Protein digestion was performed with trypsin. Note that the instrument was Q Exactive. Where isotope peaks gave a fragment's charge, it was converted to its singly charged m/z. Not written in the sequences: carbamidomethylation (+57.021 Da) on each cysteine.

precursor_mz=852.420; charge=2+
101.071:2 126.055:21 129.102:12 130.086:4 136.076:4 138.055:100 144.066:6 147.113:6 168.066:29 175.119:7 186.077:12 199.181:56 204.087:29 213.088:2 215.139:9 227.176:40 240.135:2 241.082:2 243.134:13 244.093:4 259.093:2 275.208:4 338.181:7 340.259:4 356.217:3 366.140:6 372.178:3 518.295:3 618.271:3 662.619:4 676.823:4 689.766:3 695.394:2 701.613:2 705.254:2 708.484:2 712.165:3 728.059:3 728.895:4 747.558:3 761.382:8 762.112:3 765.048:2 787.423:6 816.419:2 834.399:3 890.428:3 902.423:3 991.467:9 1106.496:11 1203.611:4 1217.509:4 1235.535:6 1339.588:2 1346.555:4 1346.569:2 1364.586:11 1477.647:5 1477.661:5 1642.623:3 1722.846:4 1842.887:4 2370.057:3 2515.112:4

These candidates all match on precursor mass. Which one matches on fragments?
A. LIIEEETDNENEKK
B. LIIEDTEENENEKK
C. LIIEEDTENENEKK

Select C (LIIEEDTENENEKK). The counts of b and y ions that match are 11 for A, 11 for B and 13 for C.

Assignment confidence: confident
Annotated peaks: y1 147.113; y2 275.208; y4 518.295; y6 761.382; y7 890.428; y8 991.467; y9 1106.496; y10 1235.535; y10²⁺ 618.271; y11 1364.586; y12 1477.661; b2 227.176; b3 340.259; y1-H2O 129.102; y1-NH3 130.086; y10-H2O 1217.509; y11-H2O 1346.569; a2 199.181; internal-IIE 356.217; internal-IEE 372.178